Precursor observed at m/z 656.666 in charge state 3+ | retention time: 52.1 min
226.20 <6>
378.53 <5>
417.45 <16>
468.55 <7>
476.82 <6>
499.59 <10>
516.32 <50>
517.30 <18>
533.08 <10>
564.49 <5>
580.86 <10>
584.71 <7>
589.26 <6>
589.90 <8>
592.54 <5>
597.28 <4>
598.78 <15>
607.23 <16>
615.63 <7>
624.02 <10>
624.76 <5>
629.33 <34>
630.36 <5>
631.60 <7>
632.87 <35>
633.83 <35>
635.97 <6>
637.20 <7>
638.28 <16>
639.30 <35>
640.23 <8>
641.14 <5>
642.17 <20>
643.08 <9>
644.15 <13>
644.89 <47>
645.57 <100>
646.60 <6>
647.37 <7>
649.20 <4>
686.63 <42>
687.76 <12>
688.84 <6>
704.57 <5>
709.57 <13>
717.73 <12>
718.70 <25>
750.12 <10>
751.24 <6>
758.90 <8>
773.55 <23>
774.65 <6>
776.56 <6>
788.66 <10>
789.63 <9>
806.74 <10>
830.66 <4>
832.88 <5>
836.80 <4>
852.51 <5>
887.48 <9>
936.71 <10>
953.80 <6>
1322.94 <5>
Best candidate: ENLLHQAM[+15.9949]QNSGIVLER
Match confidence: 0.99
Calculated monoisotopic mass: 1966.9895 Da; Cleavages seen: 10 of 16; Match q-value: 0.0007; From protein: Transcription factor E4F1 (E4F1, Q66K89); Protein positions: 368-384; Taxon: Homo sapiens; Precursor neutral mass: 1966.976 Da
Labelled peaks:
* 226.20 = b2-H2O
* 417.45 = y3
* 516.32 = y4
* 517.30 = y4 isotope
* 598.78 = b10++
* 607.23 = b5
* 629.33 = y5
* 630.36 = y5 isotope
* 632.87 = b11-H2O++
* 642.17 = b11++
* 686.63 = y6
* 687.76 = y6 isotope
* 750.12 = y13++
* 773.55 = y7
* 774.65 = y7 isotope
* 776.56 = b14++
* 806.74 = y14++
* 832.88 = b15++
* 887.48 = y8

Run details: This sample is of Homo sapiens origin. Proteins were digested with trypsin. Fragmentation was carried out by CID, with LTQ Orbitrap Velos as the instrument. Fragment m/z values are accurate only to about 0.5.